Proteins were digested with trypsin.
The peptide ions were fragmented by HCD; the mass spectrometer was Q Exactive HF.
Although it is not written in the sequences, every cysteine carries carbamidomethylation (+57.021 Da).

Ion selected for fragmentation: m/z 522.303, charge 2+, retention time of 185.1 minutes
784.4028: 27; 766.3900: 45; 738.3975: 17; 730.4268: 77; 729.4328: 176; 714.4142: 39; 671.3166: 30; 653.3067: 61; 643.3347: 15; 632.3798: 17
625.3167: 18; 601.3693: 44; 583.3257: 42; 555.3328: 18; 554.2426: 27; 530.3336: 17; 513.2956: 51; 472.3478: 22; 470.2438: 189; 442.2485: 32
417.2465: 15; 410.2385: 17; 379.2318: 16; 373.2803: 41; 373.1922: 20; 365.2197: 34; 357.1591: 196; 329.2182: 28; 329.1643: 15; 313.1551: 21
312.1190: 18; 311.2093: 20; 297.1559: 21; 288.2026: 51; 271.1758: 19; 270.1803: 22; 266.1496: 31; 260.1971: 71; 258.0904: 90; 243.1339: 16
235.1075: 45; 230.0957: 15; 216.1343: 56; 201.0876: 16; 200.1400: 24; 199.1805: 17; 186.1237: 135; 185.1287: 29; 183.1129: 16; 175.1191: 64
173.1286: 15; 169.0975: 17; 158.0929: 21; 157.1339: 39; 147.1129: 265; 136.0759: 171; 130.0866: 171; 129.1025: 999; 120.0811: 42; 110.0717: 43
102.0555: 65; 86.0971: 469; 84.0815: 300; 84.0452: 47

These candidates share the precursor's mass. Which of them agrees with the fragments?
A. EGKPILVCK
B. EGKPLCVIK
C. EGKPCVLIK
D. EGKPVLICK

(C)
Matching b and y ions: 4 for A, 6 for B, 9 for C and 4 for D.

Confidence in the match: 0.99
Peak labels:
  84.05 immonium E-H2O
  84.08 immonium K-NH3
  86.10 immonium L/I
  102.06 a1+
  129.10 y1-H2O+
  130.09 y1-NH3+
  147.11 y1+
  260.20 y2+
  297.16 b3-H2O+
  357.16 int PCV
  365.22 y6++
  373.19 int CVL
  373.28 y3+
  470.24 int PCVL
  472.35 y4+
  513.30 parent-H2O++
  554.24 b5-H2O+
  583.33 int PCVLI
  632.38 y5+
  653.31 b6-H2O+
  671.32 b6+
  729.43 y6+
  766.39 b7-H2O+
  784.40 b7+